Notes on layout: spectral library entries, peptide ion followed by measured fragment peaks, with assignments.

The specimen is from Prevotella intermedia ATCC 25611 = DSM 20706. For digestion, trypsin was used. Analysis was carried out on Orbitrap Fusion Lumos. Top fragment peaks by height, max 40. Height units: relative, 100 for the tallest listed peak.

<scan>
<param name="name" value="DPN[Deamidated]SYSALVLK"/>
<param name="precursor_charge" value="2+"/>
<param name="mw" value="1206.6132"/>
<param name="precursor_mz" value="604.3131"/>
<Mz>86.10 110.07 129.10 130.09 136.08 147.11 167.08 175.07 185.09 213.09 235.12 242.19 260.20 310.10 328.11 341.19 359.26 371.23 397.14 415.15 435.22 472.35 506.19 527.61 527.95 537.79 543.39 546.80 630.42 637.28 734.33 736.35 749.37 790.92 793.48 849.36 880.51 948.43 977.52 995.54</Mz>
<i>24.1 9.7 60.4 16.2 22.4 38.4 10.0 22.5 99.5 45.8 20.8 8.4 49.0 8.3 13.8 8.8 21.8 10.2 10.4 12.8 8.0 10.4 8.3 15.7 11.8 12.7 14.3 69.9 52.8 14.3 9.7 12.8 14.7 13.8 67.4 16.9 33.2 9.7 8.2 100.0</i>
<ion>"Imm-L/I" "" "y1-H2O" "y1-NH3" "Imm-Y" "y1" "" "" "a2" "b2" "" "y2-H2O" "y2" "b3-H2O" "b3" "" "y3" "int(SALV)" "b4-H2O" "b4" "int(YSAL)" "y4" "" "" "" "y10-H2O++" "y5" "y10++" "y6" "" "" "" "" "" "y7" "b8" "y8" "b9" "y9-H2O" "y9"</ion>
</scan>
Confidence: 0.99

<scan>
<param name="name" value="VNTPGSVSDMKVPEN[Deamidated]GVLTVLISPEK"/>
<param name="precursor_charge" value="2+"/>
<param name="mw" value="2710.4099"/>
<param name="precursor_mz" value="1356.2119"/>
<Mz>129.10 214.12 227.10 315.17 341.18 373.21 442.23 460.24 538.26 543.24 573.32 611.30 637.33 686.41 694.34 785.48 793.41 802.38 811.42 857.41 883.43 886.52 901.44 903.43 913.46 924.50 988.44 1116.54 1155.70 1197.59 1199.13 1215.60 1270.72 1347.71 1479.82 1496.82 1556.72 1595.89 1723.98 1855.03</Mz>
<i>6.4 10.3 8.3 6.2 6.9 42.3 7.2 56.6 7.5 19.9 12.9 8.9 10.6 20.9 6.7 8.2 6.8 28.6 6.4 8.0 11.4 10.0 18.5 7.7 7.4 11.7 7.2 12.3 30.7 21.2 19.4 53.5 15.7 12.2 6.6 100.0 11.1 14.7 8.9 8.0</i>
<ion>"y1-H2O" "b2" "int(PE)" "b3" "int(PGSV)" "y3" "y4-H2O" "y4" "b6-H2O" "int(PGSVSD)" "y5" "int(PEN[Deamidated]GVL)" "b7-H2O" "y6" "" "y7" "" "" "" "" "" "y8" "" "" "b18++" "" "b10" "b11" "y11" "b12-H2O" "y23++" "b12" "y12" "precursor-NH3++" "" "y14" "b15" "y15" "y16" "y17"</ion>
</scan>
Confidence: 0.99

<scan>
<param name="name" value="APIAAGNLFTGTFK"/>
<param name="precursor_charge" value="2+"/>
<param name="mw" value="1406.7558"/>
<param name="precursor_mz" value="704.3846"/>
<Mz>120.08 129.10 136.08 141.10 147.11 169.10 175.12 178.24 183.15 203.12 211.14 226.12 264.17 282.18 283.14 294.18 325.22 353.22 396.26 424.26 452.25 487.79 553.30 668.87 700.37 763.48 777.39 813.45 816.42 848.43 927.49 931.46 984.51 1055.55 1059.52 1097.52 1108.58 1126.59 1177.55 1239.67</Mz>
<i>12.1 14.0 15.2 35.4 12.9 72.9 6.8 7.3 37.4 18.1 23.4 7.2 9.5 56.0 6.8 11.9 8.4 46.5 9.2 7.5 16.0 8.2 27.2 14.5 22.3 8.6 10.1 13.1 10.1 15.9 13.5 11.0 72.9 66.1 7.1 7.0 8.6 100.0 12.2 33.3</i>
<ion>"Imm-F" "y1-H2O" "" "a2" "y1" "b2" "" "" "int(PI-CO)" "" "int(PI)" "" "b3-H2O" "b3" "" "y2" "a4" "b4" "a5" "b5" "y4" "" "y5" "y13++" "y6" "" "" "y7" "" "" "y8" "" "y9" "y10" "" "" "y11-H2O" "y11" "" "y12"</ion>
</scan>
Confidence: 0.99

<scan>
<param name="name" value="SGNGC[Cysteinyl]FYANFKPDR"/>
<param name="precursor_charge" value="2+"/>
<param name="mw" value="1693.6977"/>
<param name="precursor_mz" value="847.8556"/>
<Mz>129.10 136.08 145.06 175.12 178.25 241.09 255.84 259.10 281.09 283.14 290.15 311.14 316.12 333.15 368.12 370.17 387.20 434.08 505.76 515.29 520.13 521.11 662.36 668.18 685.20 771.37 775.83 776.40 804.84 830.41 830.83 838.85 839.34 1010.50 1098.59 1140.55 1157.57 1180.42 1379.58 1436.61</Mz>
<i>7.8 5.2 5.0 37.4 5.4 8.8 4.4 7.6 4.5 4.6 6.3 4.7 23.2 4.8 7.7 6.8 100.0 5.4 6.5 23.9 5.3 6.8 18.1 6.7 6.5 5.4 8.6 37.4 6.0 13.9 4.5 6.9 7.4 62.2 4.7 7.9 57.8 8.9 15.7 17.1</i>
<ion>"" "Imm-Y" "b2" "y1" "" "b3-H2O" "" "b3" "" "int(FY-CO)" "y2" "int(FY)" "b4" "int(ANF)" "" "y3-NH3" "y3" "" "y8++" "y4" "b5-H2O" "b5-NH3" "y5" "b6-NH3" "b6" "" "y12++" "y6" "" "y7-NH3" "" "precursor-H2O++" "precursor-NH3++" "y8" "" "y9-NH3" "y9" "b10" "y10" "y11"</ion>
</scan>
Confidence: 0.90